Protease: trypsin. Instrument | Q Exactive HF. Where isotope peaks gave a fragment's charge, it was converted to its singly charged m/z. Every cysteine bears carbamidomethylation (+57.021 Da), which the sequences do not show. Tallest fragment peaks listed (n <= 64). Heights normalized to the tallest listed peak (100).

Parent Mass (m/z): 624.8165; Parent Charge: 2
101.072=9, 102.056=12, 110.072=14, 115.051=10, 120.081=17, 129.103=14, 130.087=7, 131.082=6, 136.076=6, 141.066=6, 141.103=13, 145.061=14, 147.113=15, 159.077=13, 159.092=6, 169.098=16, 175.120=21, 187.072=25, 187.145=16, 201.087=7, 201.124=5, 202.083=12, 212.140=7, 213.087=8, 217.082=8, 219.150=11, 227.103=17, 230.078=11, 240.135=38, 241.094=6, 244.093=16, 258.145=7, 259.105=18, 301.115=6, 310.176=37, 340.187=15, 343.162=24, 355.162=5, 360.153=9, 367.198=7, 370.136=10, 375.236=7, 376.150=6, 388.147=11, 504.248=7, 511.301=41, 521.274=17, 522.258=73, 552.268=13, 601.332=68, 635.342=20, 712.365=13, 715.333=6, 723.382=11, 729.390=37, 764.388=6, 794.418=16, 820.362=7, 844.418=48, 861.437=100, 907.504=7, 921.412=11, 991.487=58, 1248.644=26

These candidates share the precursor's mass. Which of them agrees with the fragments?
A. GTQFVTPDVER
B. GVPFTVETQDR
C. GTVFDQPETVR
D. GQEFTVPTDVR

Final answer: C, GTVFDQPETVR. Tally of matched b and y ions: 2 for A, 2 for B, 8 for C and 1 for D.

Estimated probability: 0.99
Fragment annotation: 175.120: y1 +R; 375.236: y3 +TV; 601.332: y5 +PE; 729.390: y6 +Q; 844.418: y7 +D; 991.487: y8 +F; 159.077: b2 +GT; 258.145: b3 +V; 712.365: y6-NH3; 141.066: b2-H2O; 240.135: b3-H2O; 131.082: a2; 355.162: internal-QPE; 101.072: Imm-Q; 102.056: Imm-E; 120.081: Imm-F